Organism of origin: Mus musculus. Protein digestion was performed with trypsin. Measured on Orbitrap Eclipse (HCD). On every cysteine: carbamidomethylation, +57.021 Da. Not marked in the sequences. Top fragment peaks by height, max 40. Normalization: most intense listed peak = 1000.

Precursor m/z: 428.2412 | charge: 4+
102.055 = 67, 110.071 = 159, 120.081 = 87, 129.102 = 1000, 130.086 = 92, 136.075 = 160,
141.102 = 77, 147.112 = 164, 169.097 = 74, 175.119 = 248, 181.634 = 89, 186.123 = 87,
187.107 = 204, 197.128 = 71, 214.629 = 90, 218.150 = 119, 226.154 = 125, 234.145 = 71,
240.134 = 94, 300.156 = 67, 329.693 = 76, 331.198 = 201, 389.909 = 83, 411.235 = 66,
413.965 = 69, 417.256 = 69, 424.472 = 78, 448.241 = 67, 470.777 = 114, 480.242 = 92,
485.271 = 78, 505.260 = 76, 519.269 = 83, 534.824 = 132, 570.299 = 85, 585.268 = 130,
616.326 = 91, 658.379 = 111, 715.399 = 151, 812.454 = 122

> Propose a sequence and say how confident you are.
#1 IQKDPSTKPVTSPPSK (confidence 0.99)

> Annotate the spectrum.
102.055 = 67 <?>, 110.071 = 159 <?>, 120.081 = 87 <?>, 129.102 = 1000 <y_1-H2O>, 130.086 = 92 <y_1-NH3>, 136.075 = 160 <?>,
141.102 = 77 <?>, 147.112 = 164 <y_1>, 169.097 = 74 <?>, 175.119 = 248 <?>, 181.634 = 89 <?>, 186.123 = 87 <?>,
187.107 = 204 <?>, 197.128 = 71 <?>, 214.629 = 90 <y_4^2>, 218.150 = 119 <?>, 226.154 = 125 <?>, 234.145 = 71 <y_2>,
240.134 = 94 <?>, 300.156 = 67 <y_6-NH3^2>, 329.693 = 76 <?>, 331.198 = 201 <y_3>, 389.909 = 83 <?>, 411.235 = 66 <?>,
413.965 = 69 <?>, 417.256 = 69 <?>, 424.472 = 78 <?>, 448.241 = 67 <?>, 470.777 = 114 <y_9^2>, 480.242 = 92 <?>,
485.271 = 78 <b_4>, 505.260 = 76 <?>, 519.269 = 83 <?>, 534.824 = 132 <?>, 570.299 = 85 <?>, 585.268 = 130 <?>,
616.326 = 91 <y_6>, 658.379 = 111 <?>, 715.399 = 151 <y_7>, 812.454 = 122 <y_8>

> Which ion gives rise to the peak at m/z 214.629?
The identity of the m/z 214.629 peak is y_4^2: the last 4 residues (PPSK), charge 2+.

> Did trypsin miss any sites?
Total missed: 1 (after K3).

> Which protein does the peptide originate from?
Inactive tyrosine-protein kinase PEAK1 (Peak1, Q69Z38), residues 841 to 856.

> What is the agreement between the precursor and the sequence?
With a calculated m/z of 428.2413, the error comes to -0.1 ppm.